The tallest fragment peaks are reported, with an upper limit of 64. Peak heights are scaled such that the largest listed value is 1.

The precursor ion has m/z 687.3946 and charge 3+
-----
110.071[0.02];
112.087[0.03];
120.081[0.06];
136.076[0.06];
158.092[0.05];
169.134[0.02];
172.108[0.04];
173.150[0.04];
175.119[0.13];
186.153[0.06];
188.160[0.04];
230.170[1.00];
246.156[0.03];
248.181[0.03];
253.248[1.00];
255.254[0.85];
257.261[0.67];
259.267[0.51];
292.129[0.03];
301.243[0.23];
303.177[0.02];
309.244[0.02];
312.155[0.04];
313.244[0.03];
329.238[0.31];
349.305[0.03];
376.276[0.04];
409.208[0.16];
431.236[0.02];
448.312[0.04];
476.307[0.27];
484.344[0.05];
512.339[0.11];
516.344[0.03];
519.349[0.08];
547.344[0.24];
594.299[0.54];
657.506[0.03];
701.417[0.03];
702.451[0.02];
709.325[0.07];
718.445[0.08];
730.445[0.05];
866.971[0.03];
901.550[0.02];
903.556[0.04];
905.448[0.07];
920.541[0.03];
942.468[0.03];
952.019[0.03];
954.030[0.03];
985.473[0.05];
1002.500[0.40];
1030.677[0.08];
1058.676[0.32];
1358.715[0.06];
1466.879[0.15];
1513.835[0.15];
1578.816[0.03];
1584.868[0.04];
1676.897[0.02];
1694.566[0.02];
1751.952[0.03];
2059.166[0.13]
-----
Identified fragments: {"112.09": "immonium R-NH3", "120.08": "immonium F", "136.08": "immonium Y", "158.09": "y1-NH3", "175.12": "y1", "230.17": "tag ion", "246.16": "y2", "301.24": "a1", "303.18": "y3", "312.16": "int PVD", "329.24": "b1", "409.21": "int PPVD", "431.24": "y4", "448.31": "a2", "476.31": "b2", "512.34": "int PGK(tmt)", "519.35": "a3", "547.34": "b3", "594.30": "y5", "701.42": "b5", "709.33": "y6", "905.45": "y8", "985.47": "y9-NH3", "1002.50": "y9", "1030.68": "a6", "1058.68": "b6", "1466.88": "b10", "1513.84": "y12", "1584.87": "y13"}
Plausible peptides:
* (tmt)-VFAPGK(tmt)PPVDYQGAR (high)
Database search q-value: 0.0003
Source protein: protein disulfide-isomerase (KIW84_020884, A0A9D4Y8K6)
Location: 107-121
Protein's organism: Pisum sativum
Precursor neutral mass: 2059.162 Da
Order not fixed by the main ion series: P4-G5, P8-V9

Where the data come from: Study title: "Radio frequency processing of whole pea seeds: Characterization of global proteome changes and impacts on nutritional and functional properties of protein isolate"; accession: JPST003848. The sample was sourced from Lathyrus oleraceus subsp. oleraceus. Sample details: material: seed protein isolate. Cleaved with trypsin. Note that the instrument was Q Exactive.